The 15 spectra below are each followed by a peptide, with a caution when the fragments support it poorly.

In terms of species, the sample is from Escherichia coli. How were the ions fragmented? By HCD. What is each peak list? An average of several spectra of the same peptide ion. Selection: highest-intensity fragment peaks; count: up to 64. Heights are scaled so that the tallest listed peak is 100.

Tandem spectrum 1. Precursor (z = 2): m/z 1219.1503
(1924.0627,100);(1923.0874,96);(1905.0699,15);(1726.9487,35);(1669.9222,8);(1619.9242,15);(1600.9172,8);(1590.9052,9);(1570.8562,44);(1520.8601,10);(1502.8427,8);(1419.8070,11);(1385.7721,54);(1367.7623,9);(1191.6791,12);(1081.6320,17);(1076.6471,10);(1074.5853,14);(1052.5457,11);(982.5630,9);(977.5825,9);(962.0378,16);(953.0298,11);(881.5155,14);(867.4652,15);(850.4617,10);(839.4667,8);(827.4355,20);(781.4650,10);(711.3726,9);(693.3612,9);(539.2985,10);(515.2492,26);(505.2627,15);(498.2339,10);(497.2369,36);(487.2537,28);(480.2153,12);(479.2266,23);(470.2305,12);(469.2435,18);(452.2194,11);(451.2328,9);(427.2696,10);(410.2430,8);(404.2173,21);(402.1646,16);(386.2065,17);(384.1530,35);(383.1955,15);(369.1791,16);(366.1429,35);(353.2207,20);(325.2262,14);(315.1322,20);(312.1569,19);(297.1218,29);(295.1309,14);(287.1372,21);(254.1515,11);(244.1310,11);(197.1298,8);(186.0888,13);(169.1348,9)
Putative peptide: EGQSLPVGVGQPTLKVDNLTVGGTA - probable, 90%
From protein: Metalloprotease TldD (tldD, P0AGG8)
Taxon: Escherichia coli
Peak assignments: {"169.13": "internal-PV-28", "186.09": "internal-GQ", "197.13": "internal-PV", "254.15": "internal-PVG", "287.14": "a3", "297.12": "b3-18", "315.13": "b3", "353.22": "internal-PVGV", "384.15": "b4-18", "386.21": "y5-18", "402.16": "b4", "404.22": "y5", "410.24": "internal-PVGVG", "487.25": "y6-18", "497.24": "b5-18", "498.23": "b5-18 iso1", "505.26": "y6", "515.25": "b5", "693.36": "b7-18", "711.37": "b7", "839.47": "a9", "867.47": "b9", "953.03": "y20-18^2", "962.04": "y20^2", "1052.55": "b11", "1074.59": "y11", "1367.76": "y14-18", "1385.77": "y14", "1570.86": "y16", "1590.91": "b16", "1669.92": "y17", "1726.95": "y18", "1905.07": "y20-18"}

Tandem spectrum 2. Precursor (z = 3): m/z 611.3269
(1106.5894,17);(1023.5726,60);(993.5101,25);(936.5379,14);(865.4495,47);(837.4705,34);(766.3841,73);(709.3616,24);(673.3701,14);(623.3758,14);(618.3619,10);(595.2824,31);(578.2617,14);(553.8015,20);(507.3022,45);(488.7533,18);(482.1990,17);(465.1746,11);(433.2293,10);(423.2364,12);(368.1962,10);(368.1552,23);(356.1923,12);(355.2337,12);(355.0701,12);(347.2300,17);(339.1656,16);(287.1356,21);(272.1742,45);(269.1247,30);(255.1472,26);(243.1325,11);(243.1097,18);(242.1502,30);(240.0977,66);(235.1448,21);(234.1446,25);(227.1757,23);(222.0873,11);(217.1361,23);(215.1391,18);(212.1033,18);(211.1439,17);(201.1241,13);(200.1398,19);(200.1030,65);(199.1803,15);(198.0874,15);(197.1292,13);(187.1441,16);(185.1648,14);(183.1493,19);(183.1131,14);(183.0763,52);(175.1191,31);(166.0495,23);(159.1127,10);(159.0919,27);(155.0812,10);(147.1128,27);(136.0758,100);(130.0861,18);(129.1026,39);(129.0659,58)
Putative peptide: EQQNLLLQVGSDFGRK - probable, 90%
From protein: Lipopolysaccharide glucosyltransferase WaaG (waaG, P25740)
Taxon: Escherichia coli
Peak assignments: {"129.10": "y1-18", "130.09": "y1-17", "147.11": "y1", "240.10": "b2-18", "355.23": "internal-LLQ", "356.19": "internal-QNL", "368.16": "b3-18", "433.23": "y8^2", "482.20": "b4-18", "507.30": "y4", "553.80": "y10^2", "595.28": "b5-18", "709.36": "y6", "766.38": "y7", "865.45": "y8", "993.51": "y9", "1106.59": "y10"}

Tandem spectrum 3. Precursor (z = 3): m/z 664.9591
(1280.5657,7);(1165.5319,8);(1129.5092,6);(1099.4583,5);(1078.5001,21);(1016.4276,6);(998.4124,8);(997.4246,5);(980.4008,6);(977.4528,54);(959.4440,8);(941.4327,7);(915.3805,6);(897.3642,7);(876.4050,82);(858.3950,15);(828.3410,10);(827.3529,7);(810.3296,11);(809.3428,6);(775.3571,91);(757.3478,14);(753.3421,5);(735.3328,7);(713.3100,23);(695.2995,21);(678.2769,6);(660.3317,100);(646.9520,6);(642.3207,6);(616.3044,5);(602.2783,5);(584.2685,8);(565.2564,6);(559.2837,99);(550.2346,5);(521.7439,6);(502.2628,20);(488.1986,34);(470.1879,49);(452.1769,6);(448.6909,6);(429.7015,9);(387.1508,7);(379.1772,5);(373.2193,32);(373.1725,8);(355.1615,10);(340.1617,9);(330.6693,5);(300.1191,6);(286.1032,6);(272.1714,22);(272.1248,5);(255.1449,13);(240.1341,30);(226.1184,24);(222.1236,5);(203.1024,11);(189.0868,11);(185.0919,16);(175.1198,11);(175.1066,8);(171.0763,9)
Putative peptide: EKDDPQN(deam)STTTDTGETPR - confident, 99%
From protein: Colicin I receptor (cirA, P17315)
Taxon: Escherichia coli
Peak assignments: {"171.08": "internal-ST-18", "175.11": "internal-TT-28", "175.12": "y1", "185.09": "internal-TT-18", "189.09": "internal-ST", "203.10": "internal-TT", "226.12": "internal-PQ", "240.13": "b2-18", "255.14": "y2-17", "272.17": "y2", "330.67": "y6^2", "355.16": "b3-18", "373.17": "b3", "373.22": "y3", "379.18": "y7-18^2", "429.70": "y8-18^2", "470.19": "b4-18", "488.20": "b4", "502.26": "y4", "550.23": "b10-18^2", "559.28": "y5", "642.32": "y6-18", "660.33": "y6", "695.30": "b6-18", "713.31": "b6", "753.34": "y14^2", "757.35": "y7-18", "775.36": "y7", "810.33": "b7-18", "828.34": "b7", "858.40": "y8-18", "876.41": "y8", "897.36": "b8-18", "959.44": "y9-18", "977.45": "y9", "998.41": "b9-18", "1078.50": "y10", "1099.46": "b10-18", "1165.53": "y11", "1280.57": "y12"}

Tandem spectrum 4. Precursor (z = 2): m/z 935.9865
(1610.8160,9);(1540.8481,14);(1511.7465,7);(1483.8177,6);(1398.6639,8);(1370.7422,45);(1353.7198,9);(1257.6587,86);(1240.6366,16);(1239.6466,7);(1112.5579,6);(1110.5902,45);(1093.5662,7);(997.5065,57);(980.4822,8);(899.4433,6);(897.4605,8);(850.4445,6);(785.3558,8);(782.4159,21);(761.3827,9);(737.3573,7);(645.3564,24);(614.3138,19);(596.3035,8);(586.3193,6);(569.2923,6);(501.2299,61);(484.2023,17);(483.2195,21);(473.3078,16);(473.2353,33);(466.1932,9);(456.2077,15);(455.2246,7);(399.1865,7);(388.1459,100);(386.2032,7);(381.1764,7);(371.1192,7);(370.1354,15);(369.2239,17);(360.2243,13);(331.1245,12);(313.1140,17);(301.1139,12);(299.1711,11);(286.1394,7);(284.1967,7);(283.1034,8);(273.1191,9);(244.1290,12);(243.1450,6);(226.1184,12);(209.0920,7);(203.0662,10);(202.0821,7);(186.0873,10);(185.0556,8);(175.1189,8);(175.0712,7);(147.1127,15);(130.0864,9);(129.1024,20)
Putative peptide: DSQGLIFLTNHGDLVNK - confident, 99%
From protein: Dual-specificity RNA pseudouridine synthase RluF (rluF, P32684)
Taxon: Escherichia coli
Peak assignments: {"129.10": "y1-18", "130.09": "y1-17", "147.11": "y1", "175.07": "a2", "185.06": "b2-18", "186.09": "internal-QG", "203.07": "b2", "243.15": "y2-18", "244.13": "y2-17", "273.12": "internal-SQG", "284.20": "internal-GLI", "286.14": "internal-GDL", "299.17": "internal-QGL", "313.11": "b3-18", "331.12": "b3", "360.22": "y3", "370.14": "b4-18", "371.12": "b4-17", "386.20": "internal-SQGL", "388.15": "b4", "473.24": "a5", "473.31": "y4", "483.22": "b5-18", "484.20": "b5-17", "501.23": "b5", "586.32": "a6", "596.30": "b6-18", "614.31": "b6", "645.36": "y6", "761.38": "b7", "782.42": "y7", "980.48": "y9-17", "997.51": "y9", "1093.57": "y10-17", "1110.59": "y10", "1239.65": "y11-18", "1240.64": "y11-17", "1257.66": "y11", "1353.72": "y12-17", "1370.74": "y12", "1398.66": "b13", "1483.82": "y13", "1511.75": "b14", "1540.85": "y14", "1610.82": "b15"}

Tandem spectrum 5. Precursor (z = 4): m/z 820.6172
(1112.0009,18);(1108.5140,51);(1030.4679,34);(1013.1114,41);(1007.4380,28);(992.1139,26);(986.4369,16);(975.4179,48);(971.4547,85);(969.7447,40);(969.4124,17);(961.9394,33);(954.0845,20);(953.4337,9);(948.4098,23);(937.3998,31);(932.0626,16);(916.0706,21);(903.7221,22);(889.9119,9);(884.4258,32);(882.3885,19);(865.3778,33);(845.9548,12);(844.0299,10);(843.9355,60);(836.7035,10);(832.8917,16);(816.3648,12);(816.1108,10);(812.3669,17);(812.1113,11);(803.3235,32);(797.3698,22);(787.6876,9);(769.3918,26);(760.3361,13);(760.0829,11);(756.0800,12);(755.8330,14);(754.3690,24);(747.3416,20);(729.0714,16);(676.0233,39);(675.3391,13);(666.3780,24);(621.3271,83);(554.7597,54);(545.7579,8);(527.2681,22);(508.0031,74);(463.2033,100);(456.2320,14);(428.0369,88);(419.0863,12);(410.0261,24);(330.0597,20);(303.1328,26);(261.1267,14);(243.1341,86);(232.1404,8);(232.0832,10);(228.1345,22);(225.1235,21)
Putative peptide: EILNTDSM(ox)HYHGSNAGNGGTVHSDEIASHGR - confident, 99%
From protein: 1,4-alpha-glucan branching enzyme GlgB (glgB, P07762)
Taxon: Escherichia coli
Peak assignments: {"225.12": "b2-18", "228.13": "internal-LN", "232.14": "y2", "243.13": "b2", "456.23": "y4", "527.27": "y5", "545.76": "y10-18^2", "554.76": "y10^2", "760.08": "y29^4", "760.34": "y29^4 iso1", "769.39": "y7", "797.37": "y16^2", "816.11": "prec-18^4", "816.36": "prec-17^4", "832.89": "y17^2", "865.38": "y25^3", "884.43": "y8", "889.91": "y18^2", "903.72": "y26^3", "937.40": "y27^3", "961.94": "y20^2", "971.45": "y9", "975.42": "y28^3", "1013.11": "y29^3", "1030.47": "y21^2", "1108.51": "y10", "1112.00": "y22^2"}

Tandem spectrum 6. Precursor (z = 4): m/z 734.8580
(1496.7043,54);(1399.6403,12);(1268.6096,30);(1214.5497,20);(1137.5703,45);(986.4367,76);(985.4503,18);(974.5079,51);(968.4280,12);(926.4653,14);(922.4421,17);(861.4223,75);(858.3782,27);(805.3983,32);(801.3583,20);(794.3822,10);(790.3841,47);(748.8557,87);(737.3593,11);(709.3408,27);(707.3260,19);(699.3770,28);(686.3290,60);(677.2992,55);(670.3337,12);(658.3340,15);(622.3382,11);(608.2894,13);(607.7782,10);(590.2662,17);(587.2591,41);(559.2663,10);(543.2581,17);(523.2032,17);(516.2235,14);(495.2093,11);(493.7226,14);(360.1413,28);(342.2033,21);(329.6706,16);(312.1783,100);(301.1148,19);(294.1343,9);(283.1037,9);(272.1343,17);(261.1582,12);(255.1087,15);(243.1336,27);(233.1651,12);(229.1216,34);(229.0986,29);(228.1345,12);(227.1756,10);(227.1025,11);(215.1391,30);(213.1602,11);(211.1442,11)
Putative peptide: DRPM(ox)AVN(deam)GQVEILPMMYLALSYDHR - confident, 99%
From protein: Dihydrolipoyllysine-residue succinyltransferase component of 2-oxoglutarate dehydrogenase complex (sucB, P0AFG6)
Taxon: Escherichia coli
Peak assignments: {"211.14": "internal-LP", "215.14": "internal-EI-28", "227.18": "internal-IL", "228.13": "internal-QV", "229.10": "internal-PM", "229.12": "internal-VE", "243.13": "internal-EI", "255.11": "b2-17", "272.13": "b2", "294.13": "b5^2", "301.11": "internal-N(deam)GQ", "312.18": "y2", "342.20": "internal-VEI", "360.14": "internal-PMM", "493.72": "b9^2", "516.22": "b4", "523.20": "internal-PMMY", "543.26": "b10^2", "559.27": "a5", "587.26": "b5", "590.27": "y4", "607.78": "b11^2", "608.29": "b11^2 iso1", "622.34": "b6-64", "658.33": "a6", "677.30": "y5", "686.33": "b6", "707.33": "internal-PMMYLA", "737.36": "b7-64", "748.86": "y12^2", "790.38": "y6", "794.38": "b8-64", "801.36": "b7", "805.40": "y13^2", "858.38": "b8", "861.42": "y7", "922.44": "b9-64", "926.47": "y15^2", "968.43": "b9-18", "974.51": "y8", "986.44": "b9", "1137.57": "y9", "1214.55": "b11", "1268.61": "y10", "1399.64": "y11", "1496.70": "y12"}

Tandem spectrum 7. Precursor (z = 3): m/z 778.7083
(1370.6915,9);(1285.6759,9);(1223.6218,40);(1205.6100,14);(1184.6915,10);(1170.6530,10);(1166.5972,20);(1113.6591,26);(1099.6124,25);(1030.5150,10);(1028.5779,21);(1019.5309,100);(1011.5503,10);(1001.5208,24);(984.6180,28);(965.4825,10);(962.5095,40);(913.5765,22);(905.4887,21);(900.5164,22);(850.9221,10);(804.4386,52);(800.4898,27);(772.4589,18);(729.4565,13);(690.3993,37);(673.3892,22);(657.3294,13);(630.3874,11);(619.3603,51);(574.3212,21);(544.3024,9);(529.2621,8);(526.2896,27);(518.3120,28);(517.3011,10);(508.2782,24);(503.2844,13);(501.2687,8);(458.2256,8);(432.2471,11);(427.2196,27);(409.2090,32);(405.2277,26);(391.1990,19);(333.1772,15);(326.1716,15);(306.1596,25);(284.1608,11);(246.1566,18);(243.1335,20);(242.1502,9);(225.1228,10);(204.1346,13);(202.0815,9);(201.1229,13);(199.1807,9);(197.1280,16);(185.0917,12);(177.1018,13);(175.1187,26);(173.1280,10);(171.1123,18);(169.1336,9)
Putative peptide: ELTTVMSN(deam)SFGFGGTNATLVMR - confident, 99%
From protein: 3-oxoacyl-[acyl-carrier-protein] synthase 1 (fabB, P0A953)
Taxon: Escherichia coli
Peak assignments: {"173.13": "internal-TV-28", "175.12": "y1", "201.12": "internal-TV", "225.12": "b2-18", "243.13": "b2", "306.16": "y2", "326.17": "b3-18", "405.23": "y3", "427.22": "b4-18", "518.31": "y4", "526.29": "b5-18", "544.30": "b5", "619.36": "y5", "657.33": "b6-18", "690.40": "y6", "804.44": "y7", "905.49": "y8", "962.51": "y9", "1001.52": "y10-18", "1019.53": "y10", "1166.60": "y11", "1205.61": "y12-18", "1223.62": "y12", "1370.69": "y13"}

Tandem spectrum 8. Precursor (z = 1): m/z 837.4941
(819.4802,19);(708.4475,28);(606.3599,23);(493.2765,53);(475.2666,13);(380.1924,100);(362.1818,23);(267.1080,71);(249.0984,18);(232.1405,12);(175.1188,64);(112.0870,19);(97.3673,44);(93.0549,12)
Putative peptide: EHILLGR - confident, 99%
Peak assignments: {"112.09": "Imm-R-17", "175.12": "y1", "232.14": "y2", "267.11": "b2", "380.19": "b3", "475.27": "b4-18", "493.28": "b4", "606.36": "b5", "708.45": "y6", "819.48": "prec-18"}

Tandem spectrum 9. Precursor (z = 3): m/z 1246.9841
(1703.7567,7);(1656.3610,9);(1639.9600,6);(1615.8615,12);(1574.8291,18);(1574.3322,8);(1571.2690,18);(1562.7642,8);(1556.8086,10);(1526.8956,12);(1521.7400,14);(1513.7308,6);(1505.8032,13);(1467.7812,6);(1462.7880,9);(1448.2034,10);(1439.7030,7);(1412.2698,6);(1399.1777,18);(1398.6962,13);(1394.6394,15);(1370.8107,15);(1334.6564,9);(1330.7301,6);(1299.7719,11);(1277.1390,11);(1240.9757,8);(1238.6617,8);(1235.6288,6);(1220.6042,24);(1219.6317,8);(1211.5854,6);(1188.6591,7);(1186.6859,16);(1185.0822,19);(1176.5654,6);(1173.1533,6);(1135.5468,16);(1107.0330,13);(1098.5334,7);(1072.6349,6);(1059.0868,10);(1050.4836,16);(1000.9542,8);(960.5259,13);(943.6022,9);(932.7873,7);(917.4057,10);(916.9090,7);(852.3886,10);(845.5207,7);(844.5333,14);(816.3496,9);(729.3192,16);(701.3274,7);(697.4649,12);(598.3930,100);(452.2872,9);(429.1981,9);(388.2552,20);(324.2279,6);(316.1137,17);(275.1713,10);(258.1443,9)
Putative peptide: EDAIYHSTYTGRPPDEPAVLGVALNEVFVPILQK - confident, 99%
From protein: 3-octaprenyl-4-hydroxybenzoate carboxy-lyase (ubiD, P0AAB4)
Taxon: Escherichia coli
Peak assignments: {"258.14": "y2-17", "275.17": "y2", "316.11": "b3", "324.23": "internal-PIL", "388.26": "y3", "429.20": "b4", "452.29": "internal-PILQ", "598.39": "y5", "697.46": "y6", "701.33": "a6", "729.32": "b6", "816.35": "b7", "844.53": "y7", "852.39": "b15^2", "916.91": "b16^2", "917.41": "b8", "943.60": "y8", "1000.95": "b18^2", "1050.48": "b19^2", "1072.63": "y9", "1098.53": "b20-17^2", "1107.03": "b20^2", "1135.55": "b21^2", "1173.15": "y22^2", "1176.57": "b22-17^2", "1185.08": "b22^2", "1186.69": "y10", "1211.59": "b23-18^2", "1220.60": "b23^2", "1240.98": "prec-18^3", "1277.14": "b24^2", "1299.77": "y11", "1370.81": "y12", "1394.64": "b12", "1398.70": "b26^2", "1399.18": "b26^2 iso1", "1439.70": "b27-17^2", "1448.20": "b27^2", "1505.80": "y28^2", "1521.74": "b28^2", "1526.90": "y14", "1562.76": "b29-17^2", "1571.27": "b29^2", "1574.33": "y29^2", "1574.83": "y29^2 iso1", "1639.96": "y15", "1703.76": "b15"}

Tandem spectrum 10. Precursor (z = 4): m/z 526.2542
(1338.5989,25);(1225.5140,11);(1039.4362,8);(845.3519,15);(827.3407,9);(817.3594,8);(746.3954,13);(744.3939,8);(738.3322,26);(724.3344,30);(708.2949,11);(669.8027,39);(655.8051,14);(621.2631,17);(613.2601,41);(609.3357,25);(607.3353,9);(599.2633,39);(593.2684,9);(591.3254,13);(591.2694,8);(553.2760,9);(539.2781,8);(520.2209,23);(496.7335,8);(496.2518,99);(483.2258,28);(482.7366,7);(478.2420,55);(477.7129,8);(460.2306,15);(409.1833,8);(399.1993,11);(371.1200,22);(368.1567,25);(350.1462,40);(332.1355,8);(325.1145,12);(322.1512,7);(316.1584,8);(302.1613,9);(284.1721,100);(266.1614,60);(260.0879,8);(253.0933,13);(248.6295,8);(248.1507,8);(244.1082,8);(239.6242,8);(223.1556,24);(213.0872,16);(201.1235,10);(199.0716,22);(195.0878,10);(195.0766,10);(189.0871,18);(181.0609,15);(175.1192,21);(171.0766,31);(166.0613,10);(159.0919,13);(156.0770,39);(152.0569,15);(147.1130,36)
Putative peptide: ESGDIHSHHGWLHLPDHK - probable, 90%
From protein: Selenocysteine-specific elongation factor (selB, P14081)
Taxon: Escherichia coli
Peak assignments: {"147.11": "y1", "159.09": "Imm-W", "189.09": "a2", "195.09": "internal-HG", "199.07": "b2-18", "213.09": "internal-PD", "239.62": "y4-18^2", "244.11": "internal-GW", "248.63": "y4^2", "253.09": "internal-DH", "260.09": "internal-SGD", "266.16": "y2-18", "284.17": "y2", "350.15": "internal-PDH", "371.12": "b4-18", "399.20": "y3", "478.24": "y4-18", "496.25": "y4", "520.22": "b10-18^2", "591.33": "y5-18", "609.34": "y5", "613.26": "b11-18^2", "621.26": "b6-18", "669.80": "b12-18^2", "708.29": "b7-18", "738.33": "b13-18^2", "746.40": "y6", "845.35": "b8-18", "1039.44": "b10-18", "1225.51": "b11-18", "1338.60": "b12-18"}

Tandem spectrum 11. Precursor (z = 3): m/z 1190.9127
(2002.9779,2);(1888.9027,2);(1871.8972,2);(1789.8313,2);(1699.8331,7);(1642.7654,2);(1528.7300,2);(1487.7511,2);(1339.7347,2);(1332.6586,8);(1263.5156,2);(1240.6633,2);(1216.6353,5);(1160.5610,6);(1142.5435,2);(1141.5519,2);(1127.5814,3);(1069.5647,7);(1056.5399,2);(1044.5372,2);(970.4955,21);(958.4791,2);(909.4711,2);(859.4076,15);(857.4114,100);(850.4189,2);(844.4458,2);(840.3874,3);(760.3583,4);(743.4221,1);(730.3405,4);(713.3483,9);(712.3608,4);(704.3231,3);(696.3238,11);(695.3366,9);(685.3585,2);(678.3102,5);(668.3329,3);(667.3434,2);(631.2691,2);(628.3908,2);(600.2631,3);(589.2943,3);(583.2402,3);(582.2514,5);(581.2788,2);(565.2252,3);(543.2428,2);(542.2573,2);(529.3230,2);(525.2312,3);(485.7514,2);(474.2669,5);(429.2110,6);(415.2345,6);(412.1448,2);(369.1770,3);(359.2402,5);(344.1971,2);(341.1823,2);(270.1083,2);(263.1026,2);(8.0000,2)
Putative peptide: EAN(deam)NLGIPVFAIVDTNSDPDGVDFVIPGNDDAIR - possible, 55% or EANN(deam)LGIPVFAIVDTNSDPDGVDFVIPGNDDAIR - possible, 45%
From protein: Small ribosomal subunit protein uS2 (rpsB, P0A7V0)
Taxon: Escherichia coli
Peak assignments (top candidate): {"263.10": "internal-DF", "270.11": "internal-PDG", "344.20": "internal-PVF", "359.24": "y3", "369.18": "internal-PDGV", "412.14": "b4-18", "415.23": "internal-PVFA", "429.21": "y8^2", "474.27": "y4", "485.75": "y9^2", "525.23": "b5-18", "543.24": "b5", "582.25": "b6-18", "583.24": "b6-17", "589.29": "y5", "600.26": "b6", "631.27": "internal-PDGVDF", "685.36": "a7", "695.34": "b7-18", "696.32": "b7-17", "713.35": "b7", "760.36": "y7", "840.39": "y8-17", "850.42": "y16^2", "857.41": "y8", "909.47": "b9", "970.50": "y9", "1056.54": "b10", "1069.56": "y10", "1127.58": "b11", "1216.64": "y11", "1240.66": "b12", "1339.73": "b13", "1487.75": "y14", "1699.83": "y16", "1871.90": "b18"}

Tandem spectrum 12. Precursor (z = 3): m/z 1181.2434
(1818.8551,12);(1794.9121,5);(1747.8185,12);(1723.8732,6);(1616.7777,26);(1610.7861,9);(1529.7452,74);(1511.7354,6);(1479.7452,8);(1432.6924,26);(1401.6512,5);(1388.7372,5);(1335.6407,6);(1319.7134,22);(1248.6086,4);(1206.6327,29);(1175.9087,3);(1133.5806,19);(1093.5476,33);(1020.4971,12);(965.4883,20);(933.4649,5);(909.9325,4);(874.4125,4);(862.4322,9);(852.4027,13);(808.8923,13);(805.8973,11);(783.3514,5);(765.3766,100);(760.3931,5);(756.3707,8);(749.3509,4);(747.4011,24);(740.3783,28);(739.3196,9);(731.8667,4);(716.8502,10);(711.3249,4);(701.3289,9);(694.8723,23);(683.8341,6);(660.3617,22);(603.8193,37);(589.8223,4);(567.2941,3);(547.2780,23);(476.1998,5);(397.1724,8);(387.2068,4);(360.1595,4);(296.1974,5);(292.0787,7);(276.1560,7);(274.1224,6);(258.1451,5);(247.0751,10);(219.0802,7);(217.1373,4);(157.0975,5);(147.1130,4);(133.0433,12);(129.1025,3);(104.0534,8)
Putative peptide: DMIQNHLLQILC(cam)MIAMSPPSDLSADSIRDEK - confident, 99%
From protein: Glucose-6-phosphate 1-dehydrogenase (zwf, P0AC53)
Taxon: Escherichia coli
Peak assignments: {"104.05": "Imm-M", "129.10": "y1-18", "133.04": "Imm-C(cam)", "147.11": "y1", "219.08": "a2", "247.08": "b2", "258.15": "y2-18", "274.12": "internal-LC(cam)", "276.16": "y2", "292.08": "internal-C(cam)M", "360.16": "b3", "387.21": "internal-ILC(cam)", "397.17": "internal-PPSD", "476.20": "internal-C(cam)MIA", "567.29": "y10^2", "603.82": "b10^2", "660.36": "y5", "711.32": "a6", "716.85": "y13^2", "731.87": "b12-17^2", "739.32": "b6", "740.38": "b12^2", "747.40": "y6", "756.37": "y14-18^2", "765.38": "y14^2", "805.90": "b13^2", "808.89": "y15^2", "852.40": "b7", "862.43": "y7", "874.41": "y16^2", "909.93": "y17^2", "933.46": "y8", "965.49": "b8", "1020.50": "y9", "1093.55": "b9", "1133.58": "y10", "1206.63": "b10", "1248.61": "y11", "1319.71": "b11", "1335.64": "y12", "1432.69": "y13", "1479.75": "b12", "1511.74": "y14-18", "1529.75": "y14", "1610.79": "b13", "1616.78": "y15", "1723.87": "b14", "1747.82": "y16", "1794.91": "b15", "1818.86": "y17"}

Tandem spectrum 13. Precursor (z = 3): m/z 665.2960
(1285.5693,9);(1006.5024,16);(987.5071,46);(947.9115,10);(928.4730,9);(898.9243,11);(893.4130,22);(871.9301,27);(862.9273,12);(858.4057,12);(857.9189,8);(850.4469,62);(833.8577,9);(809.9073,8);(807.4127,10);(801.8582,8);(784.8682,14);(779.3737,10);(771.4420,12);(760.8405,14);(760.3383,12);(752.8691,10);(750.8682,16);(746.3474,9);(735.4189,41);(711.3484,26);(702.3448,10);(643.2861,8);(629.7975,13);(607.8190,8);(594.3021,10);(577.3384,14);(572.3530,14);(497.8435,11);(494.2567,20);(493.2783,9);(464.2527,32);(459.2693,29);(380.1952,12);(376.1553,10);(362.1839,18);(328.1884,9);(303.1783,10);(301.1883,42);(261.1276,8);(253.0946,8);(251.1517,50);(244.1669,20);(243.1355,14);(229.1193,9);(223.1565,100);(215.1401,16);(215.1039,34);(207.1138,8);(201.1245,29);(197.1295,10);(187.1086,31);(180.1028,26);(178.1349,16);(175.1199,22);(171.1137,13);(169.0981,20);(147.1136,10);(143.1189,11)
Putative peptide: EIGN(deam)GFSELNDAEDQAQR - possible, 50% or EIGNGFSELN(deam)DAEDQAQR - unlikely, 10%
Peak assignments (top candidate): {"175.12": "y1", "215.14": "a2", "243.14": "b2", "303.18": "y2", "746.35": "y6"}

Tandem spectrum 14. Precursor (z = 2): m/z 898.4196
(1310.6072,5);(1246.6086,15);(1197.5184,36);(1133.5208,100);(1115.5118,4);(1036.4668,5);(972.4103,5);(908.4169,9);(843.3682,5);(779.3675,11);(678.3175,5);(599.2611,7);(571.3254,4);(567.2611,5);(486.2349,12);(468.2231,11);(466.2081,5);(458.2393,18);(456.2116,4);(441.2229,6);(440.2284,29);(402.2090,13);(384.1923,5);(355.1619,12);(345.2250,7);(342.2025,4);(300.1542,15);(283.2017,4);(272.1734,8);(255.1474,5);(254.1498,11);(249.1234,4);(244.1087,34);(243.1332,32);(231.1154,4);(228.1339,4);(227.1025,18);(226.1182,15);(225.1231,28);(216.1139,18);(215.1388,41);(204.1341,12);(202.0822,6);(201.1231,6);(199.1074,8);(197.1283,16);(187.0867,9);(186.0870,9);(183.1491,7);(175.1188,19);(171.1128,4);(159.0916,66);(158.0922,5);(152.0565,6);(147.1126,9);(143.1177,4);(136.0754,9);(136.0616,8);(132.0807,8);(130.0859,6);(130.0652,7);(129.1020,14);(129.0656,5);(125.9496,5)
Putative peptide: ELGWLPQETFESGM(ox)R - confident, 99%
From protein: dTDP-glucose 4,6-dehydratase 2 (rffG, P27830)
Taxon: Escherichia coli
Peak assignments: {"158.09": "y1-17", "159.09": "Imm-W", "175.12": "y1", "215.14": "a2", "225.12": "b2-18", "243.13": "b2", "300.15": "b3", "355.16": "internal-PQE", "402.21": "y4-64", "456.21": "internal-PQET", "458.24": "a4", "466.21": "y4", "468.22": "b4-18", "486.23": "b4", "567.26": "y10-64^2", "599.26": "y10^2", "678.32": "y6-64", "779.37": "y7-64", "843.37": "y7", "908.42": "y8-64", "972.41": "y8", "1036.47": "y9-64", "1133.52": "y10-64", "1197.52": "y10", "1246.61": "y11-64", "1310.61": "y11"}

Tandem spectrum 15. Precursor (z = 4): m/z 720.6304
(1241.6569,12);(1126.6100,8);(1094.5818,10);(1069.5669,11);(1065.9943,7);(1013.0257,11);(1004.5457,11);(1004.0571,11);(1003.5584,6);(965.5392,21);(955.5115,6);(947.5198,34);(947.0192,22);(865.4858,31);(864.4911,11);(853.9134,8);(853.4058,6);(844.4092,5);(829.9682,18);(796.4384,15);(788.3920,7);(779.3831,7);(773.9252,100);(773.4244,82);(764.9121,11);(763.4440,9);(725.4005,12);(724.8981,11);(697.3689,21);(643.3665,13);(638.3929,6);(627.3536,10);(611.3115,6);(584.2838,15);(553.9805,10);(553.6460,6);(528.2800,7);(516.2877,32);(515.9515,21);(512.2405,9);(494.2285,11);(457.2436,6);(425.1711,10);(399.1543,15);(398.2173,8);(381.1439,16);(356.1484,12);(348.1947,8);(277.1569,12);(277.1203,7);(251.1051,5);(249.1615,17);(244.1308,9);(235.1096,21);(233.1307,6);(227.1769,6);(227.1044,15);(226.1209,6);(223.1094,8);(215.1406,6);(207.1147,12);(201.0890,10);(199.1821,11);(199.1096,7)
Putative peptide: EGETLVLLDGTEAKLNADTLVIADHNK - probable, 90%
From protein: Phenylalanine--tRNA ligase beta subunit (pheT, P07395)
Taxon: Escherichia coli
Peak assignments: {"233.13": "y6^3", "244.13": "y2-17", "398.22": "y3", "399.15": "b4-18", "512.24": "b5-18", "584.28": "y5", "611.31": "b6-18", "697.37": "y6", "796.44": "y7", "955.51": "y18^2", "1013.03": "y19^2", "1069.57": "y20^2", "1241.66": "b24^2"}